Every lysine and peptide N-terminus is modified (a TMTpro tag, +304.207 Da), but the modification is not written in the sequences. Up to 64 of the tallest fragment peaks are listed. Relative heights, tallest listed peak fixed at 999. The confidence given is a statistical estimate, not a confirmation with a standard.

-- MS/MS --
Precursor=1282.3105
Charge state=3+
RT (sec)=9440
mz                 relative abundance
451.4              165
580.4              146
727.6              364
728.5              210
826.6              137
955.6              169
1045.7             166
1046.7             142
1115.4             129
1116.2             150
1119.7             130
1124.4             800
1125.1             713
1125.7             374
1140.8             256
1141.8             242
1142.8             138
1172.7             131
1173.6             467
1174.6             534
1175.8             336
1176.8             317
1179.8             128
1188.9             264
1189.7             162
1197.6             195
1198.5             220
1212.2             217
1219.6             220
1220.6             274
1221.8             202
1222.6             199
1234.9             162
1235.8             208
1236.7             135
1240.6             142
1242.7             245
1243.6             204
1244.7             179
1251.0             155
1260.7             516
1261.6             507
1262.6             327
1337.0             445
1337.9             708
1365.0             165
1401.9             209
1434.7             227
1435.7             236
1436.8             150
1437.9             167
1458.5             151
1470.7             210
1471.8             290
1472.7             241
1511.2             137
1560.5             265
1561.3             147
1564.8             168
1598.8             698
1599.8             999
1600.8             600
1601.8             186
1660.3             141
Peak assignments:
451.4,y1 +K
580.4,y2 +E
727.6,y3 +F
826.6,y4 +V
955.6,y5 +E
1219.6,y7 +TY
1434.7,y9 +SQ
1124.4,y16^2
1337.0,y20^2
1045.7,b6
1173.6,b7 +Q
1260.7,b8 +S
1470.7,b10 +PL
1598.8,b11 +Q
1235.8,y18-18^2
1242.7,b8-18
728.5,y3 isotope
1261.6,b8 isotope
1435.7,y9 isotope
Matches:
1) GYEDYLQSPLQPLMDNLESQTYEVFEK (high)
Mods: only the fixed ones; Elemental formula: C161[13C]14H264N34[15N]4O56S; Precursor error: +1.2 ppm; Share of listed intensity explained: 35%; Protein: Protein arginine N-methyltransferase 5 (PRMT5, O14744); Organism: Homo sapiens; Order not shown by the fragments: G1-L6, P9-L10, P12-E18, S19-Q20, T21-Y22

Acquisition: The sample was prepared from Homo sapiens. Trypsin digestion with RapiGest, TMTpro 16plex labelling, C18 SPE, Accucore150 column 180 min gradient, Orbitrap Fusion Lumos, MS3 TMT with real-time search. Sample details: strain: HEK293T; material: cultured cells; extract: AHA-labelled newly synthesized proteins, streptavidin enrichment. For digestion, trypsin was used. The instrument in this experiment was Orbitrap Fusion Lumos; ions were fragmented by CID. Expect fragment mass errors of up to 0.5 m/z.